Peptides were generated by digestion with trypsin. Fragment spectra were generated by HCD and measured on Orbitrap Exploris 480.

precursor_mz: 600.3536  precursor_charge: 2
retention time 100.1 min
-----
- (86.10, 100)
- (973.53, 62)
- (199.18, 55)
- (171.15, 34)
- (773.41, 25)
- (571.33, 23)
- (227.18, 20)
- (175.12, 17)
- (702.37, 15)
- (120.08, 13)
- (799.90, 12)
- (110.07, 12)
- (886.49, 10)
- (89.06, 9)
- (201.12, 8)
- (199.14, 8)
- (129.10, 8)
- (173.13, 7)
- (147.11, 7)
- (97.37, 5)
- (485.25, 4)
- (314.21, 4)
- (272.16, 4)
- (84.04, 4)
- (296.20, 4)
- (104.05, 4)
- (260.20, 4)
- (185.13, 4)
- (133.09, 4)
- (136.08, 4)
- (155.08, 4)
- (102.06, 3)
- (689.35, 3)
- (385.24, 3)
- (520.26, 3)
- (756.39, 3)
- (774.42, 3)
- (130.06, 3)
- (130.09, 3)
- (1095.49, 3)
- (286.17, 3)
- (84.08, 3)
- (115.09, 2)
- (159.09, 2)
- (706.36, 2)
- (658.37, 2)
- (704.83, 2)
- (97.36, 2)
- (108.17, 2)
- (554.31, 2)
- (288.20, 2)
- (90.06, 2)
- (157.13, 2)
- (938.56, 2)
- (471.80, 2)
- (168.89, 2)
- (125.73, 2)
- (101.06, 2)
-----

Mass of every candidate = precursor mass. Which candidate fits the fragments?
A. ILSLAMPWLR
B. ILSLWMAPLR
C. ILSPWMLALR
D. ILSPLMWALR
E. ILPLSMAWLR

A

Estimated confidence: 0.99
Identified fragments: 86.10: Imm-L/I | 104.05: Imm-M | 157.13: int(LA-CO) | 159.09: Imm-W | 173.13: int(LS-CO) | 175.12: y1 | 185.13: int(LA) | 199.18: a2 | 201.12: int(LS) | 227.18: b2 | 272.16: int(SLA) | 288.20: y2 | 296.20: b3-H2O | 314.21: b3 | 385.24: int(LSLA) | 554.31: y4-NH3 | 571.33: y4 | 702.37: y5 | 756.39: y6-NH3 | 773.41: y6 | 886.49: y7 | 973.53: y8